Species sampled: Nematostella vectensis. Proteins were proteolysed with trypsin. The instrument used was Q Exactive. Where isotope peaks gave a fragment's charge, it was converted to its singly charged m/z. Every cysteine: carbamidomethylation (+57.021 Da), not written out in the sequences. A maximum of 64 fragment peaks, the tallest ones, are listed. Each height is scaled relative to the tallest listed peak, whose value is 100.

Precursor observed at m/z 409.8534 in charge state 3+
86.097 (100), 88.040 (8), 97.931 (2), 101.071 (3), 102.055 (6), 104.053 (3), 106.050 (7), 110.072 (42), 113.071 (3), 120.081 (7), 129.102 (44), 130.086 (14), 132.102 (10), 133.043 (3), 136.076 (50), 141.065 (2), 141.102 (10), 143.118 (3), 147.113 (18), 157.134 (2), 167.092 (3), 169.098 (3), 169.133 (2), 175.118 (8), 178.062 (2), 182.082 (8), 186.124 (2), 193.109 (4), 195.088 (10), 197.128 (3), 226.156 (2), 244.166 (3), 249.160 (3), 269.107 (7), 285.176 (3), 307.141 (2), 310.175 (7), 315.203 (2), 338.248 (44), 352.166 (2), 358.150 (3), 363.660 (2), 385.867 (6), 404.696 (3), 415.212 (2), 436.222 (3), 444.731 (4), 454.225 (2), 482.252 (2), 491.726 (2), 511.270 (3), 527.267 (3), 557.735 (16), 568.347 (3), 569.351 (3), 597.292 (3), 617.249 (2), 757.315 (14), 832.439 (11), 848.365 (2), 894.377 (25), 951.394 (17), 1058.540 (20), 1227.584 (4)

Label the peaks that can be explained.
  86.097 imm(L/I)
  88.040 imm(D)
  110.072 imm(H)
  129.102 y1-H2O
  130.086 y1-NH3
  133.043 imm(C(cam))
  136.076 imm(Y)
  147.113 y1
  167.092 internal GH-CO
  195.088 internal GH
  249.160 a2
  310.175 y2
  358.150 internal YGH
  482.252 y4
  557.735 y9 2+
  597.292 y5
  757.315 y6
  894.377 y7
  951.394 y8

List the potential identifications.
IYGHCDATYK
Probability correct: 0.99

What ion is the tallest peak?
Assignment for m/z 86.097: imm(L/I), i.e. the immonium ion of leucine or isoleucine.

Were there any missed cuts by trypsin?
No site was missed.

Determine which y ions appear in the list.
y1, y2, y4, y5, y6, y7, y8 and y9.

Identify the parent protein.
Proteasome subunit beta (NEMVEDRAFT_v1g101124, A7S1L2), residues 132 to 141.